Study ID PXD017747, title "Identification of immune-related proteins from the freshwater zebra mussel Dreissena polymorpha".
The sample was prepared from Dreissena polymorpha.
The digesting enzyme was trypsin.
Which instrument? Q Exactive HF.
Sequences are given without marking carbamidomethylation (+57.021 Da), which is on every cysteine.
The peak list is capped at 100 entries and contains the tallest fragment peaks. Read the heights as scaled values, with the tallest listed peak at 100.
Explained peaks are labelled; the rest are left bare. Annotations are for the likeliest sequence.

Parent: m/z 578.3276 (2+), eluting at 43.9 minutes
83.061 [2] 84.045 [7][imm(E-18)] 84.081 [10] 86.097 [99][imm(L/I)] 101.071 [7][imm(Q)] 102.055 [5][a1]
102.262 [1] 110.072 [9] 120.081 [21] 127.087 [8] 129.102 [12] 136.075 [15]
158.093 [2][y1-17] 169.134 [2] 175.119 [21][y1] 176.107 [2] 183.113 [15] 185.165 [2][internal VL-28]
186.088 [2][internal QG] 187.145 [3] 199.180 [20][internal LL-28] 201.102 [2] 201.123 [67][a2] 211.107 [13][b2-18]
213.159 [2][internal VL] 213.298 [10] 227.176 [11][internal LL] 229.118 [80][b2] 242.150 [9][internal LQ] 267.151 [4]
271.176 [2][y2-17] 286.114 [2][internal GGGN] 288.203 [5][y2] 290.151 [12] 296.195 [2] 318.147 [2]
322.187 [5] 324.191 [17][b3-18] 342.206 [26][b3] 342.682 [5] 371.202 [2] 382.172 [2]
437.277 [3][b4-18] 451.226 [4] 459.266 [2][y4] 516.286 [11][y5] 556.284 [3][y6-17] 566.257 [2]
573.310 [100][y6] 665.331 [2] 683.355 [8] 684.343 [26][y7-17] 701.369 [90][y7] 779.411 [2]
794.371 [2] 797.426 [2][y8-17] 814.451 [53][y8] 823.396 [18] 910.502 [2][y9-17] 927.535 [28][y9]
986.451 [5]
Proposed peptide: EVLLQGGGNIR [0.99]
PTMs: none; Chemical formula: C49H86N16O16; Calculated mass: 1154.6408 Da; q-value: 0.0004; Protein: NTR domain-containing protein (DPMN_186243, A0A9D4I807); Order taken from the database: E1-V2, G8-N9